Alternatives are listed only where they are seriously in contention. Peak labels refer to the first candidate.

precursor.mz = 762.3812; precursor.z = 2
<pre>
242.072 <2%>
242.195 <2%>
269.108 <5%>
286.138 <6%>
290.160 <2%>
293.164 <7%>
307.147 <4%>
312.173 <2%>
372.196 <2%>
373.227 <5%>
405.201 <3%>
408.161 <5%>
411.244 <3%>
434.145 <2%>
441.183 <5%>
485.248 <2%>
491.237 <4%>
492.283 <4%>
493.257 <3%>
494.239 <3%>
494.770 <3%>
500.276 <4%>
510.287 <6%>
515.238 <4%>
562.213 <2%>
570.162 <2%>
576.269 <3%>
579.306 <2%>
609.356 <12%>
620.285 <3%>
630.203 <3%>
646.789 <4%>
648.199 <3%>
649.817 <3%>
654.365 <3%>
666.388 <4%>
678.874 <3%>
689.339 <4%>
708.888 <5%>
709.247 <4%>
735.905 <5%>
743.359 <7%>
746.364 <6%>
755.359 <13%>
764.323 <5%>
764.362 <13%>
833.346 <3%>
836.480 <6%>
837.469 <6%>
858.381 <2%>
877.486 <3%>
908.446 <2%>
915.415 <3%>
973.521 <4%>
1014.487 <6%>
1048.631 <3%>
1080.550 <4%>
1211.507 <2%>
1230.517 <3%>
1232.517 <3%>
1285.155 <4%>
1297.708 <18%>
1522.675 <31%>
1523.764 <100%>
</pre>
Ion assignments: 373.227 -> b3, 492.283 -> b4-H2O, 493.257 -> b4-NH3, 510.287 -> b4, 576.269 -> y9²⁺, 609.356 -> b5, 689.339 -> b11²⁺, 915.415 -> y7, 1014.487 -> y8, 1523.764 -> p
Potential peptides: {"KLMHVAYEEFEK": "90%"}
PTMs: none | Molecular formula: C70H106N16O20S | Calculated mass: 1522.7490 Da | Mass error: -0.8 ppm | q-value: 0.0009 | Protein: Cytoplasmic dynein 1 heavy chain 1 (DYNC1H1, Q14204) | Residues: 400-411 | Precursor neutral mass: 1522.748 Da | Order taken from the database: K1-M3, A6-E11

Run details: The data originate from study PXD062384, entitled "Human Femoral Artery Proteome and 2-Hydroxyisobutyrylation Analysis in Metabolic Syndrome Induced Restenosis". The sample was taken from Homo sapiens. Peptides were produced with trypsin as the protease. Acquisition was done on timsTOF Pro. Peaks come from MaxQuant's processed lists, in which most multiply charged fragments are given as 1+.